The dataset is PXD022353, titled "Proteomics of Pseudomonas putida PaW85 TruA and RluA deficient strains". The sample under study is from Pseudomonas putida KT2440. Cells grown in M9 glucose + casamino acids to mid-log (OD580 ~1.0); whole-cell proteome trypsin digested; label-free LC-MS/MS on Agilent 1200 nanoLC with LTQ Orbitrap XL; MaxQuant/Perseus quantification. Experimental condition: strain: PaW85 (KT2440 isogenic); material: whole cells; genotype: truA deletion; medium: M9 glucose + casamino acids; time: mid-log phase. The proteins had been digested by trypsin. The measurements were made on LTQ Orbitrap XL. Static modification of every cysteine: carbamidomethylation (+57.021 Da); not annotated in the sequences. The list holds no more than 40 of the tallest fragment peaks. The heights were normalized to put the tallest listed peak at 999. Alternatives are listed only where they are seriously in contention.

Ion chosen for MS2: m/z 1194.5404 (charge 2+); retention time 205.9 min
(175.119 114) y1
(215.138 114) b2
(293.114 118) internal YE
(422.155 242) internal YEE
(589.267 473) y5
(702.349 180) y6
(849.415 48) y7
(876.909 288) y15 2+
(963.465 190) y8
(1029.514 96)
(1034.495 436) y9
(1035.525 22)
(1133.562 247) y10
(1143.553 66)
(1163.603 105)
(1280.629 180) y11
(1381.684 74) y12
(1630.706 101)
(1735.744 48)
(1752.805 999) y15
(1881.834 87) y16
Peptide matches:
1. TLYEEPCNTFVANFIGENNR (fairly high, 90%)
Calculated mass: 2387.0852 Da; Precursor mass error: -7.9 ppm; Bond coverage: 12 of 19; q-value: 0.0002; Source protein: Spermidine/putrescine import ATP-binding protein PotA (potA, Q88QS7); Location: 232-251; Observed mass: 2387.066 Da; Residues whose order the peaks leave open: T1-L2, Y3-E4, P6-N8, G16-N19